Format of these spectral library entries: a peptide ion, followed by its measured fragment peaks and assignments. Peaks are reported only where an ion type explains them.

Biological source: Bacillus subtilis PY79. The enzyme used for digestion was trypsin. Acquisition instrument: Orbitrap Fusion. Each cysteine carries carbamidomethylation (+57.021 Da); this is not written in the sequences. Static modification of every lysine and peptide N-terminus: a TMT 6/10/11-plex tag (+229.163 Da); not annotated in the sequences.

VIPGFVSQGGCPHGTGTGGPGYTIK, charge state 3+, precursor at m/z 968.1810
[110.071,11] H immonium
[120.081,6] F immonium
[133.043,5] C(cam) immonium
[155.082,7] int. PG
[207.124,19] int. PH-CO
[230.171,80] intact tag
[235.119,18] int. PH
[301.245,41] a1
[302.151,13] int. PGF
[329.240,100] b1
[376.277,51] y1
[401.219,7] int. PGFV
[414.329,15] a2
[442.324,87] b2
[489.362,20] y2
[590.410,26] y3
[596.399,17] b4
[715.473,13] a5
[743.468,37] b5
[753.474,9] y4
[810.494,6] y5
[842.537,30] b6
[907.549,34] y6
[929.568,12] b7
[964.570,17] y7
[1021.591,21] y8
[1057.631,7] b8
[1114.652,11] b9
[1122.639,7] y9
[1171.672,12] b10
[1179.658,17] y10
[1280.711,10] y11
[1303.707,12] a11
[1319.719,6] y12-H2O
[1331.700,14] b11
[1337.730,23] y12
[1456.775,5] y13-H2O
[1474.784,12] y13
[1537.816,7] a13
[1565.815,5] b13
[1571.842,11] y14
[2061.010,5] y19
[2461.219,9] y23
P(correct): 99%

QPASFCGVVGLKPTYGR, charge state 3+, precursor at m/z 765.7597
[120.081,14] F immonium
[133.043,6] C(cam) immonium
[141.103,6] int. PA-CO
[169.098,8] int. PA
[175.119,11] y1
[230.171,100] intact tag
[232.141,4] y2
[256.130,12] int. PAS
[317.129,5] int. CGV
[330.235,48] a1
[358.230,72] b1
[526.321,15] b3
[528.373,12] int. GLK
[576.280,6] y5-NH3
[593.306,41] y5
[595.342,8] b4-H2O
[613.353,24] b4
[627.441,7] int. VGLK
[732.426,6] a5
[760.422,15] b5
[920.451,8] b6
[921.002,7] y15(2+)
[933.536,4] y6-NH3
[950.564,13] y6
[969.529,6] y16(2+)
[977.474,33] b7
[1048.549,8] a8
[1063.640,7] y7
[1076.541,12] b8
[1103.644,13] y8-NH3
[1120.669,64] y8
[1202.710,9] y9-NH3
[1219.737,46] y9
[1232.631,5] b10
[1318.801,7] y10
[1375.828,26] y11
[1535.856,22] y12
[1674.981,5] a12
[1682.915,10] y13
[1702.973,8] b12
[1769.956,18] y14
[1920.039,5] y16-H2O
[1938.051,69] y16
[2295.274,73] p
P(correct): 99%

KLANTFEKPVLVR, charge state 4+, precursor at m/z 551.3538
[120.081,2] F immonium
[175.119,6] y1
[230.171,10] intact tag
[559.434,3] a1
[583.395,3] y5
[587.429,3] b1
[672.519,2] a2
[700.514,2] b2
[743.556,2] a3
[771.552,3] b3
[885.598,4] b4
[940.656,3] y6
[958.648,2] a5
[986.643,3] b5
[1133.714,2] b6
[1216.773,2] y8
[1262.759,4] b7
[1317.814,2] y9
[1431.859,4] y10
[1502.895,3] y11
[1592.023,2] a8
[1615.978,3] y12
[1620.015,15] b8
[1901.225,2] a11
[1929.221,8] b11
[2202.401,100] p
P(correct): 99%

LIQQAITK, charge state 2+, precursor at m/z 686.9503
[230.171,79] intact tag
[315.260,18] a1
[343.255,36] b1
[376.277,24] y1
[428.345,5] a2
[456.340,21] b2
[477.325,23] y2
[556.405,3] a3
[584.399,16] b3
[590.410,13] y3
[661.448,16] y4
[678.441,4] p-NH3(2+)
[684.464,4] a4
[712.459,17] b4
[755.500,3] a5
[772.482,4] y5-NH3
[783.497,21] b5
[789.506,11] y5
[868.588,2] a6
[896.582,12] b6
[899.560,2] y6-H2O
[900.539,7] y6-NH3
[917.565,11] y6
[997.628,4] b7
[1030.649,16] y7
[1372.898,100] p
P(correct): 99%